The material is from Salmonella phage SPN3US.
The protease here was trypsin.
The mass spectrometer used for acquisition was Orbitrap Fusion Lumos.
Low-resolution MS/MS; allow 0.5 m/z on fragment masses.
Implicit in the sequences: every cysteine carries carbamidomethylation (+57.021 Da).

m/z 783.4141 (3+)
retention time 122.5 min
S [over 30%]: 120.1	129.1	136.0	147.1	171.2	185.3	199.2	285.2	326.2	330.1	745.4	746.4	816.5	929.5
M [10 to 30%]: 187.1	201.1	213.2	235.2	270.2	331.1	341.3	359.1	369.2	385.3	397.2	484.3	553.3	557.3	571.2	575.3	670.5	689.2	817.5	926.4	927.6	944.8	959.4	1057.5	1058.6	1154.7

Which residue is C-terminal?
Lysine (K).

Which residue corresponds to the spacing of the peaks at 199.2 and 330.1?
gap=130.9; residue=methionine (M); residue mass=131.0

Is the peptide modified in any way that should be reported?
Yes, list oxidation on M12.

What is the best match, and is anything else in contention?
VVMMPLDASSLM[Oxidation]GAIAGISELVK [95%]

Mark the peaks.
ion	m/z
y1	147.1
y3	359.1
y5	575.3
y7	745.4
y8	816.5
y9	929.5
y11	1057.5
y19²⁺	944.8
b2	199.2
b3	330.1
y1-H2O	129.1
y3-H2O	341.3
y5-H2O	557.3
y6-H2O	670.5
b9-H2O	926.4
a2	171.2
y8 iso1	817.5
y11 iso1	1058.6

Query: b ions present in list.
b2 and b3.

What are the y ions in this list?
y1, y3, y5, y7, y8, y9, y11 and y19.